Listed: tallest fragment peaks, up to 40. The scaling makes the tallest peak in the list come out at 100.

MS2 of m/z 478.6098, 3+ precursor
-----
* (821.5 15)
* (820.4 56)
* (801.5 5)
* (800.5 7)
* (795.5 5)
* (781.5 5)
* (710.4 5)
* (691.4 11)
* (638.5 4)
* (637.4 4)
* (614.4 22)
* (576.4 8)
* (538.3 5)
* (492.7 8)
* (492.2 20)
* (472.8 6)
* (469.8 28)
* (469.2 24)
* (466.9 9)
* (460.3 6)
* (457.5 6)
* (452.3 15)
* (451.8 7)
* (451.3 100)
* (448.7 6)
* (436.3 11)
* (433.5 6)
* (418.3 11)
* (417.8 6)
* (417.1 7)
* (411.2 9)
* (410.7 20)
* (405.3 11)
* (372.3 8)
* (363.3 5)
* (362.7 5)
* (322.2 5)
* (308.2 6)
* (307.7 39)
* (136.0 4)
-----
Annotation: {"451.3": "y1", "820.4": "b5", "307.7": "y2++", "614.4": "y2", "492.2": "b6++", "410.7": "b5++", "821.5": "b5 M+1", "691.4": "b4", "418.3": "b1", "372.3": "y3++", "576.4": "b3", "136.0": "imm(Y)"}
Peptide call: (+304.21)-ISADEYK(+304.21) [very strong]
Mods: a TMTpro tag on the N-terminus and a TMTpro tag on K7
Precursor error: +1.2 ppm
Explained intensity: 58%
Bonds covered: 5 of 6
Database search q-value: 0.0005
Protein: Cytochrome bc1 complex Rieske iron-sulfur subunit (KY5_1883c, A0A291Q583)
Position in protein: 70-76
Species: Streptomyces formicae
Order not fixed by the main ion series: S2-A3

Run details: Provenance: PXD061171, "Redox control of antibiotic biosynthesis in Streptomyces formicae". The specimen is from Streptomyces formicae. Protease: trypsin. Instrument: Orbitrap Eclipse; fragmentation: CID. Fragments were measured at unit resolution, so match them within 0.5 m/z.